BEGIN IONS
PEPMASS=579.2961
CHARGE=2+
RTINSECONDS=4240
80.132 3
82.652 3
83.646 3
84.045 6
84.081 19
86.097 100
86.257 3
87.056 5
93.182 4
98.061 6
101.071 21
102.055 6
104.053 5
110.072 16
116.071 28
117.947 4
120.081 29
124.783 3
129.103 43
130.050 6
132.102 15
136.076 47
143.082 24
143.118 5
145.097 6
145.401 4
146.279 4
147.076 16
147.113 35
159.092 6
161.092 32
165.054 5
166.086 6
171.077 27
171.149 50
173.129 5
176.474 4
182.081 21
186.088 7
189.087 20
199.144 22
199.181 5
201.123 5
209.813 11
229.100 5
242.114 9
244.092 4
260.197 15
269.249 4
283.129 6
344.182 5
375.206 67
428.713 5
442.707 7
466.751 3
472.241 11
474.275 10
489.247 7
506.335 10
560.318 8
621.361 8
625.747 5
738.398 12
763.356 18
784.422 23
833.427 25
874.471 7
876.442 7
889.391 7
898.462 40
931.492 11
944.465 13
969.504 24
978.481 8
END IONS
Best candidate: STANYDFVLK [0.99]
Mods: none; Formula: C53H80N12O17; Calculated mass: 1156.5764 Da; Matched intensity: 45%; Backbone bonds with an ion: 7 of 9; Protein: Ral guanine nucleotide dissociation stimulator (RALGDS, Q12967); Protein's organism: Homo sapiens; Measured neutral mass: 1156.578 Da
Ions assigned:
m/z 84.081: imm(K-NH3)
m/z 86.097: imm(L/I)
m/z 87.056: imm(N)
m/z 120.081: imm(F)
m/z 129.103: y1-H2O
m/z 136.076: imm(Y)
m/z 147.113: y1
m/z 161.092: a2
m/z 171.077: b2-H2O
m/z 189.087: b2
m/z 242.114: b3-H2O
m/z 260.197: y2
m/z 506.335: y4
m/z 621.361: y5
m/z 784.422: y6
m/z 898.462: y7
m/z 969.504: y8

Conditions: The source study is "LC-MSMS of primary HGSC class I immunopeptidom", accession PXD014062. The biological source of the sample is Homo sapiens. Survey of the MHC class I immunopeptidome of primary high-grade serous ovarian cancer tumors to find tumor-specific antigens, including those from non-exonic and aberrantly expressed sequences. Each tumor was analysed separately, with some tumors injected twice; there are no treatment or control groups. Sample conditions: material: ovarian tumor tissue; clinical group: high-grade serous ovarian carcinoma; extract: MHC class I immunoprecipitated peptides (W6/32). These peptides were analyzed without prior protease digestion. Recorded on Q Exactive HF.